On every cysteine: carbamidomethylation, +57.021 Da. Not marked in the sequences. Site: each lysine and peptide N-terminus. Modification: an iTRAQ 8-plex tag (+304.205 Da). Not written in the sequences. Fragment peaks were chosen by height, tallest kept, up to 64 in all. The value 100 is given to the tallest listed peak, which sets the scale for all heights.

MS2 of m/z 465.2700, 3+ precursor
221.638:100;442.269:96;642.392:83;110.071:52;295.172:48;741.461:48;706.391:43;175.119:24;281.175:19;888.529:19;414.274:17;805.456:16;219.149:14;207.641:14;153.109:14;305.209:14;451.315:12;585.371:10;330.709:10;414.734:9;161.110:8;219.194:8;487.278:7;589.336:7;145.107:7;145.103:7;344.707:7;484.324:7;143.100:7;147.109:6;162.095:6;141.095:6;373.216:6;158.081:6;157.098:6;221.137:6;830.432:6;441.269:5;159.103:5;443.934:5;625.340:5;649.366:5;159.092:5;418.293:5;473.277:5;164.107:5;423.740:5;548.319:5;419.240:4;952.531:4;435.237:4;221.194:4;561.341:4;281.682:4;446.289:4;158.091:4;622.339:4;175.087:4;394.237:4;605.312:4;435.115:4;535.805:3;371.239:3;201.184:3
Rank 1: HFVGTLLM(+15.99)R (confidence 0.99)
Chemical formula: C56[13C]7H104N17[15N]O15S | Mass error: +2.0 ppm | Explained intensity: 73% | Cleavages seen: 7 of 8 | From protein: Domain of unknown function at the cortex 1 domain-containing protein (PHATRDRAFT_50495, B7GEA0) | Order taken from the database: L7-M8
What each peak is: 110.07 imm H, 157.10 int VG, 158.09 y1-NH3, 175.12 y1, 221.64 b1 2+, 295.17 b2 2+, 305.21 cleaved tag, 344.71 b3 2+, 371.24 y3-CH4SO, 373.22 b4 2+, 414.27 a1, 414.73 b5-H2O 2+, 423.74 b5 2+, 435.24 y3, 442.27 b1, 443.93 prec-CH4SO 3+, 484.32 y4-CH4SO, 548.32 y4, 561.34 a2, 585.37 y5-CH4SO, 589.34 b2, 642.39 y6-CH4SO, 649.37 y5, 706.39 y6, 741.46 y7-CH4SO, 805.46 y7, 888.53 y8-CH4SO, 952.53 y8

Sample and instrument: Species sampled: Phaeodactylum tricornutum. Recorded for this sample: material: cells. Proteolysis was carried out with trypsin. Run on LTQ Orbitrap Velos.